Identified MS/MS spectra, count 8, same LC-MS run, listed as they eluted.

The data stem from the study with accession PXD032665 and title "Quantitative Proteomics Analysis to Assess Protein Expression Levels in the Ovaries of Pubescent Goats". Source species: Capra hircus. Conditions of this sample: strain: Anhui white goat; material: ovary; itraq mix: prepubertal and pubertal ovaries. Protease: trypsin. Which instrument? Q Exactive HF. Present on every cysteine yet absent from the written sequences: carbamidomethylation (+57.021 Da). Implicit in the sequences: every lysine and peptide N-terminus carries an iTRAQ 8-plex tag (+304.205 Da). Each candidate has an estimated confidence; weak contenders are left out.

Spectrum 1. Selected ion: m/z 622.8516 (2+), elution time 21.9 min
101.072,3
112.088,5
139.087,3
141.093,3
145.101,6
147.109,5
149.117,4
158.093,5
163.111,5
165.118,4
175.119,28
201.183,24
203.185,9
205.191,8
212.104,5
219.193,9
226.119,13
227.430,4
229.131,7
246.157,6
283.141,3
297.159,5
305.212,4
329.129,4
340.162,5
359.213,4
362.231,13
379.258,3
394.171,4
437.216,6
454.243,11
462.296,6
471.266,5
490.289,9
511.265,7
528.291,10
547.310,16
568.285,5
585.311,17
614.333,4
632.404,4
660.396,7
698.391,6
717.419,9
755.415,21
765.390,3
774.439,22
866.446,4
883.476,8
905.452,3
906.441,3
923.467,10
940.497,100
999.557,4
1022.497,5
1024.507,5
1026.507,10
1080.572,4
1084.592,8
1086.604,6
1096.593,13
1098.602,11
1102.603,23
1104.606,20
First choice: GQGLGGPQAR - 99%
Formula: C45[13C]7H89N18[15N]O16 | Cleavages seen: 8 of 9 | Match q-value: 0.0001 | From protein: Ig-like domain-containing protein (A0A452F074) | Residues: 93-102 | Neutral mass: 1243.689 Da | Order not fixed by the main ion series: P7-Q8
Peak assignments:
m/z 175.119: y1
m/z 774.439: b6
m/z 755.415: y8
m/z 585.311: y6
m/z 547.310: b3
m/z 362.231: b1
m/z 454.243: y4-NH3
m/z 528.291: y5
m/z 717.419: b5
m/z 490.289: b2
m/z 883.476: y9
m/z 660.396: b4
m/z 511.265: y5-NH3
m/z 229.131: y2-NH3
m/z 246.157: y2
m/z 462.296: a2
m/z 698.391: y7
m/z 340.162: internal-GGPQ
m/z 471.266: y4
m/z 568.285: y6-NH3
m/z 212.104: internal-GGP
m/z 158.093: y1-NH3
m/z 112.088: R-NH3 immonium
m/z 632.404: a4
m/z 866.446: y9-NH3
m/z 305.212: tag ion
m/z 999.557: b8
m/z 614.333: precursor-NH3 2+
m/z 101.072: Q immonium
m/z 283.141: internal-GPQ

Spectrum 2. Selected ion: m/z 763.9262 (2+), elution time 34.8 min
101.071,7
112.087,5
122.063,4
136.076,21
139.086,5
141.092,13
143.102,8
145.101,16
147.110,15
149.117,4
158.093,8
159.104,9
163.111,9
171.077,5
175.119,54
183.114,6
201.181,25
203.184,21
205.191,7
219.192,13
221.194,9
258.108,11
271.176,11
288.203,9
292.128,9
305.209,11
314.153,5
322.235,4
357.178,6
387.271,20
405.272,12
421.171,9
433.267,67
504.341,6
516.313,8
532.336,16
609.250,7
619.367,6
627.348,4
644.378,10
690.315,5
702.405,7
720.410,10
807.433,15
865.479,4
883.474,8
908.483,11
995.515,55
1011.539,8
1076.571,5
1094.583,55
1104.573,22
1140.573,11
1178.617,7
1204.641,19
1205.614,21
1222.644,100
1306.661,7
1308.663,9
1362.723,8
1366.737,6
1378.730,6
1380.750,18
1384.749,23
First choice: QVSTYQEVIR - 99%
Formula: C60[13C]7H111N18[15N]O21 | Cleavages seen: 9 of 9 | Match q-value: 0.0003 | Neutral mass: 1525.838 Da | Order not fixed by the main ion series: none
Peak assignments:
m/z 1222.644: b8-NH3
m/z 433.267: b1
m/z 1094.583: y9
m/z 995.515: y8
m/z 175.119: y1
m/z 136.076: Y immonium
m/z 387.271: y3
m/z 532.336: b2
m/z 807.433: y6
m/z 405.272: a1
m/z 1140.573: b7
m/z 271.176: y2-NH3
m/z 258.108: internal-QE
m/z 908.483: y7
m/z 644.378: y5
m/z 720.410: b4
m/z 288.203: y2
m/z 421.171: internal-YQE
m/z 292.128: internal-YQ
m/z 883.474: b5
m/z 516.313: y4
m/z 158.093: y1-NH3
m/z 1011.539: b6
m/z 702.405: b4-H2O
m/z 101.071: Q immonium
m/z 357.178: internal-QEV
m/z 504.341: a2
m/z 619.367: b3
m/z 112.087: R-NH3 immonium
m/z 1076.571: y9-H2O
m/z 865.479: b5-H2O
m/z 627.348: y5-NH3

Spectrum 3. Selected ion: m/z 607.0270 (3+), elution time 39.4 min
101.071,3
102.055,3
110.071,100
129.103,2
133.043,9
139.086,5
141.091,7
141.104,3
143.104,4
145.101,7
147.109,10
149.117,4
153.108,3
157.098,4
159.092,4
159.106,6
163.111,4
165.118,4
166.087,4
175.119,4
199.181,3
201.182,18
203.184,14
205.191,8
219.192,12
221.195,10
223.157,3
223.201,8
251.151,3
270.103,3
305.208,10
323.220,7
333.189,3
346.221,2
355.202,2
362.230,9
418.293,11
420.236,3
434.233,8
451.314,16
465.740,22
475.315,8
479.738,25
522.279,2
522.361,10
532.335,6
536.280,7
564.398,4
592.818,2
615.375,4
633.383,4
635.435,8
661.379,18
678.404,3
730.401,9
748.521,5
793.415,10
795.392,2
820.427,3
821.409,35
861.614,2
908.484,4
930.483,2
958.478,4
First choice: GLGECHLLLAK - 99%
Formula: C67[13C]14H139N21[15N]2O21S | Cleavages seen: 10 of 10 | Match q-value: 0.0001 | Neutral mass: 1818.059 Da | Order not fixed by the main ion series: none
Peak assignments:
m/z 110.071: H immonium
m/z 821.409: b5
m/z 479.738: b6 2+
m/z 661.379: b4
m/z 451.314: y1
m/z 522.361: y2
m/z 793.415: a5
m/z 133.043: C(cam) immonium
m/z 362.230: b1
m/z 635.435: y3
m/z 475.315: b2
m/z 536.280: b7 2+
m/z 532.335: b3
m/z 748.521: y4
m/z 633.383: a4
m/z 958.478: b6
m/z 102.055: E immonium
m/z 251.151: internal-HL
m/z 592.818: b8 2+
m/z 861.614: y5

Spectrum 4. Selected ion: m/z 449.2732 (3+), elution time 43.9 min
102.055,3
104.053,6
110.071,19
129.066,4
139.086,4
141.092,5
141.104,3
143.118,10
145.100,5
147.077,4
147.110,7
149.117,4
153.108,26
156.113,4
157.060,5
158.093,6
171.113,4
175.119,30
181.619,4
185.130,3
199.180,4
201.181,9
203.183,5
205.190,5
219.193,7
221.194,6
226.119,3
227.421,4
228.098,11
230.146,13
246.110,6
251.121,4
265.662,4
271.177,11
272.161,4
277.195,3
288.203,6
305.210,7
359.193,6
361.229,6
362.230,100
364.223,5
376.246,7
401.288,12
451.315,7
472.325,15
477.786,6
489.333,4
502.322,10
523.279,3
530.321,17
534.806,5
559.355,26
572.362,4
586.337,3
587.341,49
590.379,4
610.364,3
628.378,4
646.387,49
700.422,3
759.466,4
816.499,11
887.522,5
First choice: GPAGLSSALLR - 99%
Formula: C52[13C]7H104N17[15N]O17 | Cleavages seen: 10 of 10 | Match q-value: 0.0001 | Neutral mass: 1344.798 Da | Order not fixed by the main ion series: none
Peak assignments:
m/z 362.230: b1
m/z 587.341: b4
m/z 646.387: y6
m/z 175.119: y1
m/z 559.355: y5
m/z 530.321: b3
m/z 472.325: y4
m/z 401.288: y3
m/z 816.499: y8
m/z 228.098: internal-SSA-H2O
m/z 271.177: y2-NH3
m/z 143.118: internal-GL-CO
m/z 502.322: a3
m/z 305.210: tag ion
m/z 246.110: internal-SSA
m/z 359.193: internal-LSSA
m/z 158.093: y1-NH3
m/z 288.203: y2
m/z 887.522: y9
m/z 628.378: y6-H2O
m/z 272.161: internal-SAL
m/z 759.466: y7
m/z 129.066: internal-AG
m/z 171.113: internal-GL
m/z 226.119: internal-PAG
m/z 185.130: internal-AL
m/z 700.422: b5

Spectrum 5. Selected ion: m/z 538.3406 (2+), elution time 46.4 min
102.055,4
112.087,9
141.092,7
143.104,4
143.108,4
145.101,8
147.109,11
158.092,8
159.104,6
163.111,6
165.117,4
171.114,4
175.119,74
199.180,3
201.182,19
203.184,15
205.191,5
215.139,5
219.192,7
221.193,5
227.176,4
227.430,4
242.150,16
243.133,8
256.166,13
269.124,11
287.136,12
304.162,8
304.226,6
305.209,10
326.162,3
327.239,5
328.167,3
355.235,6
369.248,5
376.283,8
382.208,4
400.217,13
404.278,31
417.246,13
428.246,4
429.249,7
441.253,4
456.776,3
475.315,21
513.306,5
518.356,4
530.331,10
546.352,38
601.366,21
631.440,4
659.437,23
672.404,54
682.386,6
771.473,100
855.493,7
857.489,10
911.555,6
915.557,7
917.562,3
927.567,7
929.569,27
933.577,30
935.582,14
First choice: VAALLER - 99%
Formula: C41[13C]7H86N13[15N]O13 | Cleavages seen: 6 of 6 | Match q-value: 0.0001 | From protein: Tyrosine-protein phosphatase non-receptor type 23 (PTPN23, A0A452E193) | Residues: 686-692 | Neutral mass: 1074.667 Da | Order not fixed by the main ion series: none
Peak assignments:
m/z 175.119: y1
m/z 672.404: y6
m/z 546.352: b3
m/z 404.278: b1
m/z 659.437: b4
m/z 601.366: y5
m/z 475.315: b2
m/z 256.166: internal-AAL
m/z 400.217: y3-NH3
m/z 417.246: y3
m/z 287.136: y2-NH3
m/z 530.331: y4
m/z 112.087: R-NH3 immonium
m/z 158.092: y1-NH3
m/z 304.162: y2
m/z 376.283: a1
m/z 243.133: internal-LE
m/z 513.306: y4-NH3
m/z 369.248: internal-AALL
m/z 215.139: internal-LE-CO
m/z 518.356: a3
m/z 227.176: internal-LL
m/z 102.055: E immonium
m/z 199.180: internal-LL-CO

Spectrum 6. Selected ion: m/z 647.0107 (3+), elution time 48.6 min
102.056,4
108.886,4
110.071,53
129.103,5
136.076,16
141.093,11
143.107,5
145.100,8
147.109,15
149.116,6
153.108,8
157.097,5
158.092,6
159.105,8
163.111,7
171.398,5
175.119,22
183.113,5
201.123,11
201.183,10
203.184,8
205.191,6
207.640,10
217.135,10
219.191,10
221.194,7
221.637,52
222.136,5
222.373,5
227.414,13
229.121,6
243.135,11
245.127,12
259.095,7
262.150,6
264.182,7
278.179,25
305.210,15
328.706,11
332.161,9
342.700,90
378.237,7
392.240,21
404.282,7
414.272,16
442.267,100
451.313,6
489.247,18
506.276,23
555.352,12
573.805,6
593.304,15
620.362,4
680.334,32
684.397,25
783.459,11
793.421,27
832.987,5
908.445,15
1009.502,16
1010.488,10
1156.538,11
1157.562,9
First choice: HIEVFTDLSSPFSR - 99%
Formula: C81[13C]7H135N22[15N]O26 | Cleavages seen: 12 of 13 | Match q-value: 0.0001 | Neutral mass: 1938.010 Da | Order not fixed by the main ion series: P11-F12
Peak assignments:
m/z 442.267: b1
m/z 342.700: b3 2+
m/z 110.071: H immonium
m/z 221.637: b1 2+
m/z 680.334: y6
m/z 793.421: y7
m/z 684.397: b3
m/z 278.179: b2 2+
m/z 506.276: y4
m/z 175.119: y1
m/z 392.240: b4 2+
m/z 489.247: y4-NH3
m/z 414.272: a1
m/z 1009.502: y9
m/z 908.445: y8
m/z 305.210: tag ion
m/z 593.304: y5
m/z 555.352: b2
m/z 245.127: y2-NH3
m/z 201.123: internal-LS
m/z 243.135: internal-IE
m/z 783.459: b4
m/z 332.161: y6-NH3 2+
m/z 262.150: y2
m/z 573.805: b7 2+
m/z 158.092: y1-NH3
m/z 183.113: internal-LS-H2O
m/z 102.056: E immonium

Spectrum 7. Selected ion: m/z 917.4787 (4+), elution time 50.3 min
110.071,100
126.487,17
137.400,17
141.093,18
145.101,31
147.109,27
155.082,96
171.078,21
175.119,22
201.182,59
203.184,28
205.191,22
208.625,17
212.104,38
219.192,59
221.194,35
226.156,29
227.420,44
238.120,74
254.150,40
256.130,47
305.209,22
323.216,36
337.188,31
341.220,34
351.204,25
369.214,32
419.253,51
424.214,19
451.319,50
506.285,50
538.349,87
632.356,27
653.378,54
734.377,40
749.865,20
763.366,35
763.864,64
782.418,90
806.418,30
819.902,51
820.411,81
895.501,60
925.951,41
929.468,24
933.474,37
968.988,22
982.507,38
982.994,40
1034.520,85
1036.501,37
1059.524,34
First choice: NSPMAQTPPCHLPNIPGVTSPGTLIEDSK - 90%
Formula: C145[13C]14H260N42[15N]2O50S2 | Cleavages seen: 13 of 28 | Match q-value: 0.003 | From protein: Eukaryotic translation initiation factor 4E binding protein 2 (EIF4EBP2, A0A452DL71) | Residues: 64-92 | Neutral mass: 3665.886 Da | Order not fixed by the main ion series: P3-M4, A5-Q6, P8-H11, P13-S20, P21-L24
Peak assignments:
m/z 110.071: H immonium
m/z 782.418: y4
m/z 538.349: y2
m/z 1034.520: b7
m/z 238.120: internal-PGT-H2O
m/z 763.864: b11 2+ isotope
m/z 895.501: y5
m/z 653.378: y3
m/z 819.902: b12 2+
m/z 419.253: b1
m/z 451.319: y1
m/z 506.285: b2
m/z 256.130: internal-PGT
m/z 254.150: internal-PGV
m/z 734.377: b4
m/z 933.474: b6
m/z 763.366: b11 2+
m/z 369.214: internal-PGTL
m/z 632.356: y9 2+
m/z 305.209: tag ion
m/z 424.214: internal-QTPP

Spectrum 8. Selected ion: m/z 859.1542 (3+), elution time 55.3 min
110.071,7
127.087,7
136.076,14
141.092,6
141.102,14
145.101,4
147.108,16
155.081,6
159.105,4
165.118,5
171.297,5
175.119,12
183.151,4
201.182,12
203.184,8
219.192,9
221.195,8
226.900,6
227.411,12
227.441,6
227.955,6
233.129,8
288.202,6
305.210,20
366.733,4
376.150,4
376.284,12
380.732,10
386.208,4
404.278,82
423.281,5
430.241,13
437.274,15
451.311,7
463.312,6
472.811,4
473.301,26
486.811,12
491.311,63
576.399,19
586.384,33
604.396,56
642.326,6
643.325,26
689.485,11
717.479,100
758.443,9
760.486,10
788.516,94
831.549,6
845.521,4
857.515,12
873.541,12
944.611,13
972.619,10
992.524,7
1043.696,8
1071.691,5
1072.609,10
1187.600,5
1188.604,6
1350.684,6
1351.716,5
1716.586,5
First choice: RLGELVVGPYDNTVVLEELR - 90%
Formula: C108[13C]7H191N30[15N]O35 | Cleavages seen: 10 of 19 | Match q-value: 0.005 | From protein: Collagen type XII alpha 1 chain (COL12A1, A0A452F8J7) | Residues: 1126-1145 | Neutral mass: 2574.441 Da | Order not fixed by the main ion series: R1-E4, G8-P9, Y10-D11, N12-T13, V15-E18
Peak assignments:
m/z 305.210: tag ion
m/z 437.274: b5 2+
m/z 136.076: Y immonium
m/z 857.515: y7
m/z 175.119: y1
m/z 873.541: b5
m/z 486.811: b6 2+
m/z 380.732: b4 2+
m/z 1072.609: y9
m/z 972.619: b6
m/z 758.443: y6
m/z 1043.696: a7
m/z 992.524: y18-H2O 2+
m/z 1350.684: y11
m/z 288.202: y2
m/z 1071.691: b7